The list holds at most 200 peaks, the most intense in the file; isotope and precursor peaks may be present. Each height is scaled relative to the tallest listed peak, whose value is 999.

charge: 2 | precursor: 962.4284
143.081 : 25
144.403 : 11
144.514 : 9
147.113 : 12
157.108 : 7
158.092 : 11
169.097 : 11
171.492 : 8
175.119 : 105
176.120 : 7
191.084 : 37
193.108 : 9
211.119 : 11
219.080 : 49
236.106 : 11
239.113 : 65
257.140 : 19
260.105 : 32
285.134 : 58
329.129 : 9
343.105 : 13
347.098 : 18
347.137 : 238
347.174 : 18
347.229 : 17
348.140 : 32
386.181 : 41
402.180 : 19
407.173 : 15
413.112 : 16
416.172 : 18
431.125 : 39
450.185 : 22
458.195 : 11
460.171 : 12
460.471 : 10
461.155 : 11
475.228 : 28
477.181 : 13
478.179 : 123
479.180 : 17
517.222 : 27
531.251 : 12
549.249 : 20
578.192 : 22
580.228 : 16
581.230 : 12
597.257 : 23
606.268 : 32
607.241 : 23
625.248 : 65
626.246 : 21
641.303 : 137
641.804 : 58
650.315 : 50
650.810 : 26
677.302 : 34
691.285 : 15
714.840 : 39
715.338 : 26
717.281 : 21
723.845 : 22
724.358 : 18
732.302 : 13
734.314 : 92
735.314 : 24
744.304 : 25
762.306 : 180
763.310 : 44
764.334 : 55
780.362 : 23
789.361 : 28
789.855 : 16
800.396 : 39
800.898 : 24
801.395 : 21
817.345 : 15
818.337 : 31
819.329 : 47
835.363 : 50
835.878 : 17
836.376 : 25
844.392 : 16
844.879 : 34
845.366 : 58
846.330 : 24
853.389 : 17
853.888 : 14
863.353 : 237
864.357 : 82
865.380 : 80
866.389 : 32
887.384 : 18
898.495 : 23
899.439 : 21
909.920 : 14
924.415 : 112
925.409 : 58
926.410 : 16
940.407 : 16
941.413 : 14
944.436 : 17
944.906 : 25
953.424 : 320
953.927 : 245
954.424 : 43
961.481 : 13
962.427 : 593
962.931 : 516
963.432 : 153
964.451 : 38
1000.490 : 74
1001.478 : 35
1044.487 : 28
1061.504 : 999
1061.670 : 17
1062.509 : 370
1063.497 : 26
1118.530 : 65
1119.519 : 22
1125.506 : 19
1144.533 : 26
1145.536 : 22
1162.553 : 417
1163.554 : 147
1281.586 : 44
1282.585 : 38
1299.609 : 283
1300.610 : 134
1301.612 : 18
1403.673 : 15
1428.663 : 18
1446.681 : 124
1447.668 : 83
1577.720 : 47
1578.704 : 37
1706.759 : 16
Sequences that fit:
  SMQMFHTPVTSAMQGDR, probability 99%
Modifications: none
Formula: C79H126N24O26S3
Mass error: -0.8 ppm
Bond coverage: 14 of 16
Taxon: Mus musculus
Precursor neutral mass: 1922.842 Da
Stretches of unproven order: S1-M2, G15-D16
Fragment ions:
| m/z | ion |
|---|---|
| 157.11 | y1-18 |
| 158.09 | y1-17 |
| 175.12 | y1 |
| 176.12 | y1+i |
| 191.08 | a2 |
| 211.12 | int(HT-28) |
| 219.08 | b2 |
| 239.11 | int(HT) |
| 257.14 | int(FH-28) |
| 260.11 | int(MQ) |
| 285.13 | int(FH) |
| 329.13 | b3-18 |
| 347.14 | b3 |
| 348.14 | b3+i |
| 386.18 | int(FHT) |
| 407.17 | int(QMF) |
| 416.17 | int(MFH) |
| 450.19 | a4 |
| 458.20 | y4-17 |
| 460.17 | b4-18 |
| 461.16 | b4-17 |
| 475.23 | y4 |
| 478.18 | b4 |
| 479.18 | b4+i |
| 517.22 | int(MFHT) |
| 531.25 | y10^2 |
| 597.26 | a5 |
| 606.27 | y5 |
| 607.24 | b5-18 |
| 625.25 | b5 |
| 626.25 | b5+i |
| 641.30 | y12-18^2 |
| 641.80 | y12-18^2+i |
| 650.32 | y12^2 |
| 677.30 | y6 |
| 714.84 | y13-18^2 |
| 715.34 | y13-18^2+i |
| 723.85 | y13^2 |
| 734.31 | a6 |
| 735.31 | a6+i |
| 744.30 | b6-18 |
| 762.31 | b6 |
| 763.31 | b6+i |
| 764.33 | y7 |
| 780.36 | y14-18^2 |
| 789.36 | b14^2 |
| 835.36 | a7 |
| 844.39 | y15-18^2 |
| 844.88 | y15-17^2 |
| 846.33 | b7-17 |
| 853.39 | y15^2 |
| 853.89 | y15^2+i |
| 863.35 | b7 |
| 864.36 | b7+i |
| 865.38 | y8 |
| 866.39 | y8+i |
| 909.92 | y16-18^2 |
| 953.42 | p-18^2 |
| 953.93 | p-18^2+i |
| 954.42 | p-18^2+2i |
| 962.43 | p^2 |
| 962.93 | p^2+i |
| 963.43 | p^2+2i |
| 964.45 | y9 |
| 1044.49 | y10-17 |
| 1061.50 | y10 |
| 1062.51 | y10+i |
| 1144.53 | y11-18 |
| 1145.54 | y11-18+i |
| 1162.55 | y11 |
| 1163.55 | y11+i |
| 1281.59 | y12-18 |
| 1282.59 | y12-18+i |
| 1299.61 | y12 |
| 1300.61 | y12+i |
| 1301.61 | y12+2i |
| 1428.66 | y13-18 |
| 1446.68 | y13 |

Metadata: Species of origin: Mus musculus. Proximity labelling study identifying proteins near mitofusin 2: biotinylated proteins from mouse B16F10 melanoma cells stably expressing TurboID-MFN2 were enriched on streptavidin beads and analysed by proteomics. Recorded for this sample: strain: B16F10; material: cells; genotype: stable expression of TurboID-MFN2; extract: streptavidin pull-down of biotinylated proteins. Protein digestion was performed with trypsin. The mass spectrometer used was Q Exactive, with HCD as the fragmentation method.